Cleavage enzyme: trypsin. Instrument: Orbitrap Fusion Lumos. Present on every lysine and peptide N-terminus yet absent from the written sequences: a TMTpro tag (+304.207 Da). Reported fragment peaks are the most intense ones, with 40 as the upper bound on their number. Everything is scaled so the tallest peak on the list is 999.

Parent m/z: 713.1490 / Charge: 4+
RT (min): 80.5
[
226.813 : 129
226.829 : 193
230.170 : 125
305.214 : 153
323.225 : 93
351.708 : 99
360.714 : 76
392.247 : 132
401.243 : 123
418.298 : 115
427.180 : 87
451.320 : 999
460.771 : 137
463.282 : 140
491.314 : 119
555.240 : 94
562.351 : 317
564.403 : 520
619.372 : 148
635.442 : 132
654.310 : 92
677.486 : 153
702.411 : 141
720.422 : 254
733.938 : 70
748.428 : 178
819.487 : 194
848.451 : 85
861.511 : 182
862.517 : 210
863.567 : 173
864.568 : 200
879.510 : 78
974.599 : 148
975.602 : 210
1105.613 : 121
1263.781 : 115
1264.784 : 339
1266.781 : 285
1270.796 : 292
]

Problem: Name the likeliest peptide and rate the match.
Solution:
* SVQTVTGQPDVDQVVLDEAIK [99%]

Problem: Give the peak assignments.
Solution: y1 +K at 451.320 | y2 +I at 564.403 | y3 +A at 635.442 | y5 +DE at 879.510 | b1 +S at 392.247 | b2 +V at 491.314 | b3 +Q at 619.372 | b4 +T at 720.422 | b5 +V at 819.487 | b8 +TGQ at 1105.613 | b4-H2O at 702.411 | internal PDVD at 427.180 | internal PDVDQ at 555.240 | internal PDVDQV at 654.310 | intact tag at 305.214

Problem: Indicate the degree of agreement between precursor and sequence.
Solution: We calculate m/z 713.1493, so the error is -0.4 ppm.

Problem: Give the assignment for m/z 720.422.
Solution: For m/z 720.422, the assignment is b4: the first 4 residues (SVQT), charge 1+.

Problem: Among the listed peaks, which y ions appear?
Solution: y1, y2, y3 and y5.

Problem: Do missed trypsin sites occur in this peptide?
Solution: None were missed.